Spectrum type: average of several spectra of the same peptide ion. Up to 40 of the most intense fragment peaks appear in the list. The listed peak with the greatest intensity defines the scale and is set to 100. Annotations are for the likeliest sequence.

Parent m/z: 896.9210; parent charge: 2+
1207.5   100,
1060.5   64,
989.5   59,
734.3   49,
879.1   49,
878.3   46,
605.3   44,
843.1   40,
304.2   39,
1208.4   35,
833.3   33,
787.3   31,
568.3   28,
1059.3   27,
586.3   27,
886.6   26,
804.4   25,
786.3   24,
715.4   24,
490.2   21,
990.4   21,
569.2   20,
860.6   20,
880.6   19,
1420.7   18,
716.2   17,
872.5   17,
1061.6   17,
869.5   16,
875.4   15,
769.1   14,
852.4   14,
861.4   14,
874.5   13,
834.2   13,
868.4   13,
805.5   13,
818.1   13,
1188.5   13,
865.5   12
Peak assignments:
ion	m/z
y2 +ER	304.2
y4 +AD	490.2
y5 +D	605.3
y6 +E	734.3
y7 +V	833.3
y9 +VG	989.5
y10 +A	1060.5
y11 +F	1207.5
y13 +NV	1420.7
y15²⁺ +DV	818.1
b6	586.3
b8 +FA	804.4
b12	1188.5
b6-H2O	568.3
b7-H2O	715.4
b8-H2O	786.3
b8+i	805.5
y7+i	834.2
y9+i	990.4
y10+i	1061.6
y11+i	1208.4
Top hit: SADVNVFAVGVEDADER
Confidence: very high
Modified residues: none
Theoretical neutral mass: 1791.8275 Da
Explained intensity: 62%
Cleavages seen: 10 of 16
Order not fixed by the main ion series: S1-A2, D3-V4, N5-V6, V9-G10, A14-D15, E16-R17

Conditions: Biological source: Rattus norvegicus. The technique used to fragment the peptides was CID. MS2 resolution: low (0.5 m/z tolerance).